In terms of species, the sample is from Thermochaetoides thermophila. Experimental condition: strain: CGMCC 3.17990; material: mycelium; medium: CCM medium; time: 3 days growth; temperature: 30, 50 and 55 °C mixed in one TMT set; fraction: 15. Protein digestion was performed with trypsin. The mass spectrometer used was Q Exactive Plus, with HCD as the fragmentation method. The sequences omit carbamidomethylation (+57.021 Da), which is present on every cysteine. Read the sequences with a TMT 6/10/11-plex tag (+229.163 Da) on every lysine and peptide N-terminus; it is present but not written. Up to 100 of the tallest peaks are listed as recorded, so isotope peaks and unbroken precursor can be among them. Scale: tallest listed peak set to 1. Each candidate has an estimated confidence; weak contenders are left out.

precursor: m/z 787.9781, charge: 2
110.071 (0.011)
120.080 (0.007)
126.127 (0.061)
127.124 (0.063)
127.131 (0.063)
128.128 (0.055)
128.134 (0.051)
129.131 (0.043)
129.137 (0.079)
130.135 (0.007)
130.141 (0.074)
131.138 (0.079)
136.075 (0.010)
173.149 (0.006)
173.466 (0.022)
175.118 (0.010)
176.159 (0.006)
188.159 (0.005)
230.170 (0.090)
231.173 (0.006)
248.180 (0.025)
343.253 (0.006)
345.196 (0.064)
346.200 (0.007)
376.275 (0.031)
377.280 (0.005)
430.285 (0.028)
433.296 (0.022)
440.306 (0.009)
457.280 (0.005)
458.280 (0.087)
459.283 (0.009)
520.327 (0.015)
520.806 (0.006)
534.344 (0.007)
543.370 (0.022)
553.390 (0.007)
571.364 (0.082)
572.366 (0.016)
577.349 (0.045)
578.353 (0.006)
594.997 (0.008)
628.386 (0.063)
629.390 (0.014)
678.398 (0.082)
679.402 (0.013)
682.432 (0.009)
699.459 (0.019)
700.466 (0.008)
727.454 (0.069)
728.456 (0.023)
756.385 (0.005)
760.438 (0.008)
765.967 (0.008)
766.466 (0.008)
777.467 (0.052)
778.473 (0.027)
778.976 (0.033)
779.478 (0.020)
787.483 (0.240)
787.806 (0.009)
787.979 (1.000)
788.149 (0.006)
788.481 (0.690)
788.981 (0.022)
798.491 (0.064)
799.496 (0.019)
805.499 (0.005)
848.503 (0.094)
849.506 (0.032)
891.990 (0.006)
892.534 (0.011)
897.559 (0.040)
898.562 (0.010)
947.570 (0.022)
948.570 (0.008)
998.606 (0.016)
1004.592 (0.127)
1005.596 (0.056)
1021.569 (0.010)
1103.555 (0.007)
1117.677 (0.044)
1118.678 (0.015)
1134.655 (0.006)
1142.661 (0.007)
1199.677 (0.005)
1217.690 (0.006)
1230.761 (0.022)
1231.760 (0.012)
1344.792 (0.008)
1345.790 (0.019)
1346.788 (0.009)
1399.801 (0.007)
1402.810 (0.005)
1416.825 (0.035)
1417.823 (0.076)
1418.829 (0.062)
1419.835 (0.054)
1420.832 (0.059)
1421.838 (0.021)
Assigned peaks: [(376.28, "y1+ +K"), (433.30, "y2+ +G"), (520.33, "y3+ +S"), (577.35, "y4+ +G"), (678.40, "y5+ +T"), (777.47, "y6+ +V"), (848.50, "y7+ +A"), (947.57, "y8+ +V"), (1004.59, "y9+ +G"), (1117.68, "y10+ +I"), (1230.76, "y11+ +L"), (345.20, "b1+ +D"), (458.28, "b2+ +L"), (571.36, "b3+ +I"), (628.39, "b4+ +G"), (727.45, "b5+ +V"), (798.49, "b6+ +A"), (897.56, "b7+ +V"), (998.61, "b8+ +T"), (1142.66, "b10+ +GS"), (1199.68, "b11+ +G"), (760.44, "y6-NH3+"), (430.29, "a2+"), (543.37, "a3+"), (699.46, "a5+"), (778.98, "parent-H2O++"), (787.98, "parent++"), (230.17, "tag ion"), (126.13, "reporter"), (127.12, "reporter"), (127.13, "reporter"), (128.13, "reporter"), (128.13, "reporter"), (129.13, "reporter"), (129.14, "reporter"), (130.14, "reporter"), (130.14, "reporter"), (131.14, "reporter"), (231.17, "tag ion M+1"), (346.20, "b1+ M+1"), (377.28, "y1+ M+1"), (459.28, "b2+ M+1"), (572.37, "b3+ M+1"), (578.35, "y4+ M+1"), (629.39, "b4+ M+1"), (679.40, "y5+ M+1"), (700.47, "a5+ M+1"), (728.46, "b5+ M+1"), (778.47, "y6+ M+1"), (779.48, "parent-H2O++ M+1"), (788.48, "parent++ M+1"), (788.98, "parent++ M+2"), (799.50, "b6+ M+1"), (849.51, "y7+ M+1"), (898.56, "b7+ M+1"), (948.57, "y8+ M+1"), (1005.60, "y9+ M+1"), (1118.68, "y10+ M+1"), (1231.76, "y11+ M+1")]
Peptide candidates:
  DLIGVAVTGSGK (0.99)
Mods: only the fixed ones
Molecular formula: C64[13C]8H125N15[15N]2O21
Monoisotopic mass: 1573.9445 Da
Error: -1.8 ppm
Protein match: RNA helicase (CTHT_0054430, G0SBQ7)
Species: Chaetomium thermophilum
Precursor neutral mass: 1573.942 Da